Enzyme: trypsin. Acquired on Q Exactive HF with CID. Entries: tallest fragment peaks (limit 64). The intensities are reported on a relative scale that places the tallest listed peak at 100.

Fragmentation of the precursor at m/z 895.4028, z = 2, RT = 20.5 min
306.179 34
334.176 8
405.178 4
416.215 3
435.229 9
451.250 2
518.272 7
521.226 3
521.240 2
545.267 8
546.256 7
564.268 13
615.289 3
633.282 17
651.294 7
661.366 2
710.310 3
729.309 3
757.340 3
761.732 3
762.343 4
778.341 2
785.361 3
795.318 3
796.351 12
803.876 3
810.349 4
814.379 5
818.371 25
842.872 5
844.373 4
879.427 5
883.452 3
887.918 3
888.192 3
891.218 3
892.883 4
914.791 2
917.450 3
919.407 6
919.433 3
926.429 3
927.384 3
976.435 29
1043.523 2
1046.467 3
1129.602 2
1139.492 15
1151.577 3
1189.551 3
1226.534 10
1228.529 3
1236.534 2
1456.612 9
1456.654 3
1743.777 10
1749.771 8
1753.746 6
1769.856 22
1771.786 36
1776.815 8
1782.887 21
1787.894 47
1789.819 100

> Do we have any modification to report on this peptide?
Yes - carbamidomethylation on the N-terminus.

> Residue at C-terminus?
R (arginine).

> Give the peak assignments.
- a2, 306.179
- b2, 334.176
- y3, 405.178
- b3, 435.229
- b4-H2O, 546.256
- b4, 564.268
- y5, 633.282
- b5, 651.294
- y14 2+, 785.361
- b6-H2O, 796.351
- y7, 818.371
- y8, 919.407
- y9, 976.435
- y10, 1139.492
- y11, 1226.534
- y13, 1456.612

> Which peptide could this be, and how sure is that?
[+57.0215]-YLTESYGTGQDIDDR
Match confidence: 90%
Alternatives: none close